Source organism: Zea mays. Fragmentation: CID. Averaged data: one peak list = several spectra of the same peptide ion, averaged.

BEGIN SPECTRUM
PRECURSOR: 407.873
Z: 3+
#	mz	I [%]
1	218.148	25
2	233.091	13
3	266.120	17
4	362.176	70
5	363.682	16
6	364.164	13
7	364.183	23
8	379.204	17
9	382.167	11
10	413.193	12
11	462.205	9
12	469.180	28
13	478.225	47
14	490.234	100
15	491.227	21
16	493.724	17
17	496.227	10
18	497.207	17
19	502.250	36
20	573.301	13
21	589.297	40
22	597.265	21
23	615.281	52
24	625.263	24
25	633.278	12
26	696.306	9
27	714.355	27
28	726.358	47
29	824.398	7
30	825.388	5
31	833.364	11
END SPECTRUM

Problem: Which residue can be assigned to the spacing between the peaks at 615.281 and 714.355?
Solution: A difference of 99.074 is observed; it matches valine (V), residue mass 99.068.

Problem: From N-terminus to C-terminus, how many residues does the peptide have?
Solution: 10 residues in total.

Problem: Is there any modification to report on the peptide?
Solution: Modifications to report: none.

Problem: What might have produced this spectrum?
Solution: ELHQVHMEAK
ID confidence: 99%
Lower-ranked matches: none

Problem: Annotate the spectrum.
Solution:
m/z 218.148: y2
m/z 266.120: internal HQ
m/z 362.176: b3-H2O
m/z 363.682: b6-H2O++
m/z 379.204: internal LHQ
m/z 413.193: y7-NH3++
m/z 469.180: internal HMEA
m/z 478.225: y4
m/z 490.234: y8++
m/z 493.724: b8-H2O++
m/z 496.227: internal QVHM
m/z 497.207: internal VHME
m/z 502.250: internal HQVH
m/z 589.297: b5-H2O
m/z 615.281: y5
m/z 714.355: y6
m/z 726.358: b6-H2O
m/z 824.398: y7-H2O
m/z 825.388: y7-H2O isotope